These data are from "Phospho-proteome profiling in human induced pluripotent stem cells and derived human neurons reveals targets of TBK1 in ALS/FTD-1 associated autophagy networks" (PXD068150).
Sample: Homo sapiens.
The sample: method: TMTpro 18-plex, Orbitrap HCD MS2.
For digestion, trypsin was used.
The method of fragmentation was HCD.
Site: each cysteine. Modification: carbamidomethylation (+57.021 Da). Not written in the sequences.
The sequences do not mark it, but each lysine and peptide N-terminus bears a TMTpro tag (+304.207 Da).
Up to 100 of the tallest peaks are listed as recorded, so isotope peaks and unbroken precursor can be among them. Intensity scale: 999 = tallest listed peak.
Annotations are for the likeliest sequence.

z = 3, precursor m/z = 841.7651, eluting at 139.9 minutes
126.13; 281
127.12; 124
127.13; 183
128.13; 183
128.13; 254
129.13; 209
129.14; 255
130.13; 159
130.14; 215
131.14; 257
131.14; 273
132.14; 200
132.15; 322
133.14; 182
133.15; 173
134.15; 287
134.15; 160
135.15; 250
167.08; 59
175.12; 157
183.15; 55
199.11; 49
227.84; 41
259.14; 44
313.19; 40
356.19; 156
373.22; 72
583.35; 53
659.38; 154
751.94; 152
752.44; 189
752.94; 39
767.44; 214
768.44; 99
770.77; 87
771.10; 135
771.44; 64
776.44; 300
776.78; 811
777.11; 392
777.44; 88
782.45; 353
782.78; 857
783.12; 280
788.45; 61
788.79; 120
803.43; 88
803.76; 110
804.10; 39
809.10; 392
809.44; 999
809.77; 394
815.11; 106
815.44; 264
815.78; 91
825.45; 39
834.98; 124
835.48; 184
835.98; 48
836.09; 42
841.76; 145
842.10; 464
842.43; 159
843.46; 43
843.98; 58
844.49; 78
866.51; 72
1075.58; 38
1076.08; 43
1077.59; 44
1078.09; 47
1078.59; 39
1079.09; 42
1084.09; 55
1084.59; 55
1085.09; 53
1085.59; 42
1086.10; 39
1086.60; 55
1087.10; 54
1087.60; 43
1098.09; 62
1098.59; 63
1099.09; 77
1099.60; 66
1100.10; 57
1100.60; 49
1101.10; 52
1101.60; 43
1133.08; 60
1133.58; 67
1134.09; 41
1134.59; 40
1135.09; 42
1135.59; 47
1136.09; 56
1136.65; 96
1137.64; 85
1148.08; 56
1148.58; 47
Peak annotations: 175.12 y1, 373.22 y3, 583.35 y5, 767.44 y7, 866.51 y8, 1136.65 y11, 751.94 y14^2, 259.14 y2-NH3, 356.19 y3-NH3, 834.98 y16-H3PO4^2, 659.38 b3-H3PO4, 809.10 precursor-H3PO4^3, 836.09 precursor-NH3^3, 841.76 precursor^3, 313.19 NVV internal, 126.13 tag reporter, 127.12 tag reporter, 127.13 tag reporter, 128.13 tag reporter, 128.13 tag reporter, 129.13 tag reporter, 129.14 tag reporter, 130.13 tag reporter, 130.14 tag reporter, 131.14 tag reporter, 131.14 tag reporter, 132.14 tag reporter, 132.15 tag reporter, 133.14 tag reporter, 133.15 tag reporter, 134.15 tag reporter, 134.15 tag reporter, 135.15 tag reporter, 752.44 y14^2 iso1, 752.94 y14^2 iso2, 768.44 y7 iso1, 809.44 precursor-H3PO4^3 iso1, 809.77 precursor-H3PO4^3 iso2, 835.48 y16-H3PO4^2 iso1, 835.98 y16-H3PO4^2 iso2, 1137.64 y11 iso1
Best hit: ERS[Phospho]PS[Phospho]PLRGNVVPSPLPTR
Conf.: 0.99
Mods: phosphorylation on S3 and phosphorylation on S5 | Share of listed intensity explained: 54% | Backbone bonds with an ion: 7 of 18 | From protein: Calcium-regulated heat-stable protein 1 (CARHSP1, Q9Y2V2) | Neutral mass: 2522.273 Da | Residues whose order the peaks leave open: E1-S5, P6-R8, G9-V11, P13-S14, P15-L16, P17-T18